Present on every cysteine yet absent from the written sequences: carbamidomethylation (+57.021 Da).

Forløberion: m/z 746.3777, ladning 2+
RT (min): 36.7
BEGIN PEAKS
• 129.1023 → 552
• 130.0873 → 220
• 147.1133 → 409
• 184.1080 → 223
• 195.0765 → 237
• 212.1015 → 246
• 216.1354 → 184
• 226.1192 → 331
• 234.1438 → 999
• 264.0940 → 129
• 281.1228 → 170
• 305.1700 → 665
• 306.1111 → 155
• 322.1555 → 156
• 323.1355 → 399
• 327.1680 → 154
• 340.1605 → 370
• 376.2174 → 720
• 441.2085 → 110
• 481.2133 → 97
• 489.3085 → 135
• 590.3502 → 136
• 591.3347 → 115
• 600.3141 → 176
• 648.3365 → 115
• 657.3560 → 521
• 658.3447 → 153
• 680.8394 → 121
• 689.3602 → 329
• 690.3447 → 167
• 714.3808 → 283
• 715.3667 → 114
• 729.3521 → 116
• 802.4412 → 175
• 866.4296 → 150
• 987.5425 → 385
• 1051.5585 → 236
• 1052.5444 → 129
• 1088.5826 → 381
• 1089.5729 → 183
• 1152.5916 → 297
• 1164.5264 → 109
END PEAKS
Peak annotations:
y1	147.11
y2	234.14
y4	376.22
y5	489.31
y6	590.35
y8	866.43
y10	1051.56
y11	1152.59
y13++	689.36
b2	212.10
b3	340.16
b4	441.21
y1-H2O	129.10
y1-NH3	130.09
y2-H2O	216.14
y10-CH4SO	987.54
y13-CH4SO++	657.36
y13-NH3++	680.84
b2-NH3	195.08
b3-H2O	322.16
b3-NH3	323.14
b5-NH3	481.21
a2	184.11
parent-CH4SO++	714.38
internal-PQ	226.12
internal-PQT	327.17
Hits:
  NPQTGKEM[+15.9949]TIAASK: 99%
Modifications: oxidation on M8
Monoisotopic mass: 1490.7399 Da
Error: +0.6 ppm
Share of listed intensity explained: 72%
Cleavages seen: 10 of 13
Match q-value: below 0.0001
Measured neutral mass: 1490.741 Da

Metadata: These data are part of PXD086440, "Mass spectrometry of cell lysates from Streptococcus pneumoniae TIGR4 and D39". Species in the dataset: Streptococcus pneumoniae TIGR4 and Streptococcus pneumoniae D39. Proteins were cut into peptides with trypsin. Recorded on Q Exactive HF.